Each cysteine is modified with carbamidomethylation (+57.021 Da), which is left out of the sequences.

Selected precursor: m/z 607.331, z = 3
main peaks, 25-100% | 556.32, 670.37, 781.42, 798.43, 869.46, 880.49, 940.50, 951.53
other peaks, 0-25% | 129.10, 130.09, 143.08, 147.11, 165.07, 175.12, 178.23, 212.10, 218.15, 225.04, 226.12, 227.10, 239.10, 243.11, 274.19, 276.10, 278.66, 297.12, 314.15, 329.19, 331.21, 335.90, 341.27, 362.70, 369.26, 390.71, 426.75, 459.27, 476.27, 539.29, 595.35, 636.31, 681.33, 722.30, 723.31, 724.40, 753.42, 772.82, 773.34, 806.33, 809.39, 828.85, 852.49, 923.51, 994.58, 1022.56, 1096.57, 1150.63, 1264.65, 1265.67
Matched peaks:
143.08 int AA
175.12 y1
212.10 int NP
226.12 int PQ
227.10 int PE
243.11 int QN
274.19 y2
278.66 y5++
314.15 int AQN
331.21 y3
341.27 a3
362.70 b6++
369.26 b3
459.27 y4
476.27 b9++
539.29 y5-NH3
556.32 y5
595.35 b5
670.37 y6
724.40 b6
753.42 a7
781.42 b7
798.43 y7
869.46 y8
880.49 b8
940.50 y9
951.53 b9
1022.56 b10
1150.63 b11
1264.65 b12
Top candidate: RVIPEEGVAAQNPQGVR (prob. 0.99)
Formula: C77H130N26O25
Cleavages seen: 13 of 16
Source protein: 2-oxoglutarate dehydrogenase, mitochondrial (LOC113495459, A0A7E5VP95)
Taxon: Trichoplusia ni
Neutral mass: 1818.971 Da
Stretches of unproven order: R1-I3, P4-E5

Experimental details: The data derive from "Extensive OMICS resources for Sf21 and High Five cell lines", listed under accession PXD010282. Organisms in this study: Spodoptera frugiperda and Trichoplusia ni. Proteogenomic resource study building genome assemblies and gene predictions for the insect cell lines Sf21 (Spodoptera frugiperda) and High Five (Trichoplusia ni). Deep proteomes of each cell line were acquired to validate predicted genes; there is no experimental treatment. Recorded for this sample: strain: High Five; material: cells; extract: tryptic peptides, high pH reversed-phase prefractionated; method: MaxQuant Andromeda peak list, HCD FTMS. The protein sample was treated with trypsin for digestion. Where isotope peaks gave a fragment's charge, it was converted to its singly charged m/z.